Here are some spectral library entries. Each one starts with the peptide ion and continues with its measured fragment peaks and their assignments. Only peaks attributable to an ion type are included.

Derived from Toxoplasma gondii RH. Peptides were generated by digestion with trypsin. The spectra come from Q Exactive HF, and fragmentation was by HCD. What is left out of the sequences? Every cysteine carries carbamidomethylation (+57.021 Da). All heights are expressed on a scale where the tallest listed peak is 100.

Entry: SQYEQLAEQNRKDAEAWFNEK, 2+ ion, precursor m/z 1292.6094
216.098 59 = b(2)
276.154 14 = y(2)
373.170 24 = y(3)-NH3
379.161 26 = b(3)
390.199 69 = y(3)
421.172 29 = internal QYE
508.205 26 = b(4)
537.268 91 = y(4)
636.269 14 = b(5)
723.350 43 = y(5)
749.351 22 = b(6)
794.383 42 = y(6)
974.978 17 = y(16)(2+)
994.454 48 = y(8)
1109.468 19 = y(9)
1155.033 20 = b(19)(2+)
1185.045 13 = y(19)(2+)
1219.548 26 = b(20)(2+)
1283.589 38 = precursor-H2O(2+)
1284.114 100 = precursor-NH3(2+)
1475.713 22 = b(12)
1590.746 65 = b(13)
1764.825 21 = y(14)
1790.819 35 = b(15)
1833.859 17 = a(16)
1835.855 27 = y(15)
1861.864 25 = b(16)
1948.937 18 = y(16)
2019.943 18 = a(17)
2047.930 34 = b(17)
2194.997 16 = b(18)
Reliability: 0.99